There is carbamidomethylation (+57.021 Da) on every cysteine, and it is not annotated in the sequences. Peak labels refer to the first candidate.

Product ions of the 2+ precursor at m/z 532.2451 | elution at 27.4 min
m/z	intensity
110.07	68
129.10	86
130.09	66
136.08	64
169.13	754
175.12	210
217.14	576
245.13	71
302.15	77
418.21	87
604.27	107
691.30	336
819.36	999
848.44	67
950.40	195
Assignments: y9 (819.36), a2 (217.14), y7 (691.30), y1 (175.12), y10 (950.40), y6 (604.27), y4 (418.21), b3 (302.15), b2 (245.13)
Sequence: LMGASGEAGDR (0.99)
PTMs: none
Calculated mass: 1062.4764 Da
Share of listed intensity explained: 71%
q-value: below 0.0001
Taxon: Solanum lycopersicum
Residues whose order the peaks leave open: G6-E7, A8-D10

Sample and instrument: The sample under study is from Solanum lycopersicum. Recorded for this sample: strain: Micro-Tom; material: stamens from 10 mm floral buds. For digestion, trypsin was used. Measured on Q Exactive.